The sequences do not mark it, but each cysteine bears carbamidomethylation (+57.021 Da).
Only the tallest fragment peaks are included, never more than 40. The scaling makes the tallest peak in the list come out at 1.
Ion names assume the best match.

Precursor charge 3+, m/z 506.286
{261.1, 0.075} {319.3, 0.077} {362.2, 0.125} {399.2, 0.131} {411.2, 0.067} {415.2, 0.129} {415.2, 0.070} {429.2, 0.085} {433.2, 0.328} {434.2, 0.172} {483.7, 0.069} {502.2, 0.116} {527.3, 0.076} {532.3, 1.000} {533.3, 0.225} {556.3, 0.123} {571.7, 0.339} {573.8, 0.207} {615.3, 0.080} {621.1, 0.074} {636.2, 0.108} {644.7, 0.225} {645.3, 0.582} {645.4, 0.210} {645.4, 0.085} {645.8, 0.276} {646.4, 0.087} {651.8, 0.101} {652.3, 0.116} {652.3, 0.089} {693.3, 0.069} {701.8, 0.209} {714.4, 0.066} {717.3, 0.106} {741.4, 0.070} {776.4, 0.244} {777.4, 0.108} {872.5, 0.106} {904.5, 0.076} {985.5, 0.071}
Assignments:
- 261.1: y2+ +NK
- 362.2: y3+ +T
- 433.2: y4+ +A
- 532.3: y5+ +V
- 645.3: y6+ +I
- 776.4: y7+ +M
- 904.5: y8+ +Q
- 573.8: y9++ +K[GG]
- 652.3: y11++ +GV
- 741.4: b6+
- 872.5: b7+ +M
- 985.5: b8+ +I
- 415.2: y4-H2O+
- 533.3: y5+ M+1
- 777.4: y7+ M+1
Call: TLGVK[GG]QMIVATNK [very strong]
Mods: a diglycine remnant of ubiquitin on K5
Molecular formula: C65H117N19O20S
Matched intensity: 53%
Bonds covered: 9 of 12
Neutral mass: 1515.836 Da
Specificity: one end was not made by the enzyme

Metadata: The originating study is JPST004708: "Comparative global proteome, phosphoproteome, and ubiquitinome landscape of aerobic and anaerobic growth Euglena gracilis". Sampled organism(s): Euglena gracilis. Sample details: strain: NIES-48; material: cells; treatment: anaerobic (sealed, dark, no shaking, 2 days); medium: nitrogen-free modified Cramer-Myers medium pH 3.5; extract: K-epsilon-GG ubiquitin remnant peptide enrichment; method: timsTOF HT, 60 min gradient, DDA. Digest: trypsin. The fragment scans are low resolution (about ±0.5 m/z).